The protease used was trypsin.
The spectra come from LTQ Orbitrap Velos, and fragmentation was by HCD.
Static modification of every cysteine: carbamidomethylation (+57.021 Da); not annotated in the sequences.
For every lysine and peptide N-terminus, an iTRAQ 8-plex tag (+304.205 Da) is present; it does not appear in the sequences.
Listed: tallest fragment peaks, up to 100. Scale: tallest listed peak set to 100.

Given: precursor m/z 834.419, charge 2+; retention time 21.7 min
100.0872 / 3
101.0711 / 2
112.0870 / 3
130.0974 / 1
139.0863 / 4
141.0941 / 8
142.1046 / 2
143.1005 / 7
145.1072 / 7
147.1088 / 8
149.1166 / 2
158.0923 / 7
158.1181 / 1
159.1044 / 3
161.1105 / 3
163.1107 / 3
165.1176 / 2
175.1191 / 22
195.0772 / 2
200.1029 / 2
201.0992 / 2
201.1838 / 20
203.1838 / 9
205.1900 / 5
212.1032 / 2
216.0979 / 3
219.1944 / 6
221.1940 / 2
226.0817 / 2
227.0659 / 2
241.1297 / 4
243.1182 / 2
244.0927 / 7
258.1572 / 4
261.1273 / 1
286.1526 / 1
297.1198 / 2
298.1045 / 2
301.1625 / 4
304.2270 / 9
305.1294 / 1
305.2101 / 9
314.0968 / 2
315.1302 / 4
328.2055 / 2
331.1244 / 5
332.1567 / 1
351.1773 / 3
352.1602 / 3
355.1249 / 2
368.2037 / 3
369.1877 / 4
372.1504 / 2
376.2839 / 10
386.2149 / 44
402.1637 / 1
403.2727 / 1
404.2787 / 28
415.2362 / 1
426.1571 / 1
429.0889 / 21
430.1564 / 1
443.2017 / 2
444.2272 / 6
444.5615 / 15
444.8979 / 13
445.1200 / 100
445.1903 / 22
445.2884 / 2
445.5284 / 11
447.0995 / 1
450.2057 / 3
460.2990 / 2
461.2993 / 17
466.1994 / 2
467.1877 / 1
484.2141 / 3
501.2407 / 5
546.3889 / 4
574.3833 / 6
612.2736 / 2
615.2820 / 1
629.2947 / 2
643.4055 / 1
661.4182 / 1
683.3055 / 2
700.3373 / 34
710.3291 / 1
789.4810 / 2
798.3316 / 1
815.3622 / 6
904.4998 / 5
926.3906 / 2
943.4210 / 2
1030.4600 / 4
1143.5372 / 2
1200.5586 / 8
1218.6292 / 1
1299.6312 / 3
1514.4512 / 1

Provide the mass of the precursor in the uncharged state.
It is 1666.823 Da, since (m/z − 1.00728) × 2 gives that value.

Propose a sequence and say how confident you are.
#1 VGLSQDAQDQM[Oxidation]R (99%)

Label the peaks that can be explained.
101.0711 -> imm. Q | 112.0870 -> imm. R-NH3 | 158.0923 -> y1-NH3+ | 175.1191 -> y1+ | 258.1572 -> y2-CH4SO+ | 305.1294 -> y2-NH3+ | 305.2101 -> cleaved tag | 376.2839 -> a1+ | 386.2149 -> y3-CH4SO+ | 404.2787 -> b1+ | 450.2057 -> y3+ | 461.2993 -> b2+ | 501.2407 -> y4-CH4SO+ | 546.3889 -> a3+ | 574.3833 -> b3+ | 629.2947 -> y5-CH4SO+ | 643.4055 -> b4-H2O+ | 661.4182 -> b4+ | 700.3373 -> y6-CH4SO+ | 789.4810 -> b5+ | 815.3622 -> y7-CH4SO+ | 904.4998 -> b6+ | 943.4210 -> y8-CH4SO+ | 1030.4600 -> y9-CH4SO+ | 1143.5372 -> y10-CH4SO+ | 1200.5586 -> y11-CH4SO+ | 1218.6292 -> b9+

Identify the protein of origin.
non-specific serine/threonine protein kinase (Lats1, F1M2K4, Rattus norvegicus), residues 671 to 682.

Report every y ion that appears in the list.
y1 and y3.

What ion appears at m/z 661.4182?
m/z 661.4182 is identified as b4+, representing the first 4 residues (VGLS), charge 1+.

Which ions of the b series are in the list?
b1, b2, b3, b4, b5, b6 and b9.